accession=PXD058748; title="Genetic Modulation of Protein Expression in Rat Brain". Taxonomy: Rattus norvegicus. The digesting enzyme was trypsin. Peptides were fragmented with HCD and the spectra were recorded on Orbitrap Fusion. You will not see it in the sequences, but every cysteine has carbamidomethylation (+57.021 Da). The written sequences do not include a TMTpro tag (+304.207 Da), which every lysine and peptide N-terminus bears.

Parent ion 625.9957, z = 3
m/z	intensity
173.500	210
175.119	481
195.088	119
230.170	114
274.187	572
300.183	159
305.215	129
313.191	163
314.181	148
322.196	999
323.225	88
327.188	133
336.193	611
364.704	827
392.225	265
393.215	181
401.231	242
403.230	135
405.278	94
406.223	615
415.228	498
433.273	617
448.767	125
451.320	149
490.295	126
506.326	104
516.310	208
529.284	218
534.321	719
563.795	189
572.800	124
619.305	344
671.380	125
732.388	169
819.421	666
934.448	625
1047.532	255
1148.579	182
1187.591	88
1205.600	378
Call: QTHGTIDSLSEEVR
Match confidence: very strong
Runners-up: none found
Theoretical neutral mass: 1874.9659 Da | Precursor mass error: -0.3 ppm | Explained intensity: 76% | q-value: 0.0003 | Observed mass: 1874.965 Da | Order not fixed by the main ion series: S10-E11
Explained peaks: 175.12 -> y1, 195.09 -> internal-HG, 274.19 -> y2, 305.22 -> whole tag, 327.19 -> b3-H2O(2+), 336.19 -> b3(2+), 364.70 -> b4(2+), 403.23 -> y3, 405.28 -> a1, 406.22 -> b5-H2O(2+), 415.23 -> b5(2+), 433.27 -> b1, 506.33 -> a2, 516.31 -> b2-H2O, 529.28 -> b7(2+), 534.32 -> b2, 563.80 -> b8-H2O(2+), 572.80 -> b8(2+), 619.31 -> y5, 671.38 -> b3, 732.39 -> y6, 819.42 -> y7, 934.45 -> y8, 1047.53 -> y9, 1148.58 -> y10, 1187.59 -> y11-H2O, 1205.60 -> y11